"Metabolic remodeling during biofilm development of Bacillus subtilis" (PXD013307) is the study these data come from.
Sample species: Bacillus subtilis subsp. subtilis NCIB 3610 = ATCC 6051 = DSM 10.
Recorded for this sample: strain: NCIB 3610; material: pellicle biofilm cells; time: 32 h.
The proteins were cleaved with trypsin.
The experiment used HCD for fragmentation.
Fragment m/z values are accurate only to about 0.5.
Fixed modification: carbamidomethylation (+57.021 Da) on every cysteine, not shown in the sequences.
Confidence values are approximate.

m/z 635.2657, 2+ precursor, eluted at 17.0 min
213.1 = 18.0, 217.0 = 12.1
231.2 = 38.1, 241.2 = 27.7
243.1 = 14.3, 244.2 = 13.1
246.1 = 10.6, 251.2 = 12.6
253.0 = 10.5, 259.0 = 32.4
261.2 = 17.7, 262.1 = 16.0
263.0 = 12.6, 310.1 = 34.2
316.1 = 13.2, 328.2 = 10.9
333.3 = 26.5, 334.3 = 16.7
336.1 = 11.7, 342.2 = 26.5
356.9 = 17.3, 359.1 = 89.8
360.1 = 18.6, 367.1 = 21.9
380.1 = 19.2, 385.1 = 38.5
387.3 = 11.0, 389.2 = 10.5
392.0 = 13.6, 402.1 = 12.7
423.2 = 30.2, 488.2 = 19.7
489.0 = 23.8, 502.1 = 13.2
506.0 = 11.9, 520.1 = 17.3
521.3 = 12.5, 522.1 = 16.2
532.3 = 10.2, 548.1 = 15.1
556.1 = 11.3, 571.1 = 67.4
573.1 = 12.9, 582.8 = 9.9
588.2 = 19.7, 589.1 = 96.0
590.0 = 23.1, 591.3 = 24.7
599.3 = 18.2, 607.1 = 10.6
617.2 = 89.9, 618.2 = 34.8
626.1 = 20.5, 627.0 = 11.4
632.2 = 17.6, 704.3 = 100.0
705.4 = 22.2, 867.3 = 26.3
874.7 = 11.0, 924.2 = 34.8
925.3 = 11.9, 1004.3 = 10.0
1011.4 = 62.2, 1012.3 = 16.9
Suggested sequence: EESGYDTEPSR
Certainty: 0.99
Close rivals: nothing close
Mods: none
Chemical formula: C51H76N14O24
Monoisotopic mass: 1268.5157 Da
Precursor error: +0.9 ppm
Intensity explained: 50%
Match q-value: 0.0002
Peak annotations: {"704.3": "y6", "589.1": "y5", "359.1": "y3", "571.1": "y10(2+)", "1011.4": "y9", "385.1": "b4-H2O", "231.2": "a2", "924.2": "y8", "259.0": "b2", "342.2": "y3-NH3", "867.3": "y7", "590.0": "y5+i", "705.4": "y6+i", "626.1": "parent-H2O(2+)", "488.2": "y4", "360.1": "y3+i", "1012.3": "y9+i", "262.1": "y2", "548.1": "b5-H2O", "925.3": "y8+i"}